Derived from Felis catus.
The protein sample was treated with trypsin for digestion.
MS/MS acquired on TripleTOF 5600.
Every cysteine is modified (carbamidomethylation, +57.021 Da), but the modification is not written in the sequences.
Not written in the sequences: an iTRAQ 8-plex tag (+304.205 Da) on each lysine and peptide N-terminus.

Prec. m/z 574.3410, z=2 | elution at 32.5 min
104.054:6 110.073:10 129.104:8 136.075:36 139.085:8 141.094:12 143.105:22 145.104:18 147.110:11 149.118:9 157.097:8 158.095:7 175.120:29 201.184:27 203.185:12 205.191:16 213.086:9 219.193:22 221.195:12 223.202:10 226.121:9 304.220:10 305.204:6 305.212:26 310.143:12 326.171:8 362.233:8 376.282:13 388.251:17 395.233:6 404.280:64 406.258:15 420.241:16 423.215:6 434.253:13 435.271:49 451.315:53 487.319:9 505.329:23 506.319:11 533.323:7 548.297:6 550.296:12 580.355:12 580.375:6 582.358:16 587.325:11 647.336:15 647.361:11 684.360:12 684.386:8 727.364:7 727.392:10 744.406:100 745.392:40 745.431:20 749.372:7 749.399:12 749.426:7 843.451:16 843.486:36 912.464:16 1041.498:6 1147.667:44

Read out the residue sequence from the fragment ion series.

The precursor at m/z 574.3410 with charge 2+ has a neutral mass of 1146.667 Da.

For the y series, read from the C-terminus and start from water plus a proton (19.018):
y1 175.120: +156.102 = R
y3 435.271: +260.151 = a gap consistent with F + L/I
y4 550.296: +115.025 = D
y5 647.361: +97.065 = P
y6 744.406: +97.045 = P
Gap from the last y ion to MH+: 403.27 = V with the terminal +304.21

From these steps alone: VPPD[260.151]R.

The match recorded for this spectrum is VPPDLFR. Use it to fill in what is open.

Gap 260.151 -> LF (260.152)
The peptide's calculated mass is 1146.670 Da.

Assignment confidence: 0.99
Interpreted peaks:
175.120  y1+
435.271  y3+
550.296  y4+
647.361  y5+
744.406  y6+
404.280  b1+
158.095  y1-NH3+
727.364  y6-NH3+
580.375  b3-H2O+
376.282  a1+
326.171  internal PDL
305.212  whole tag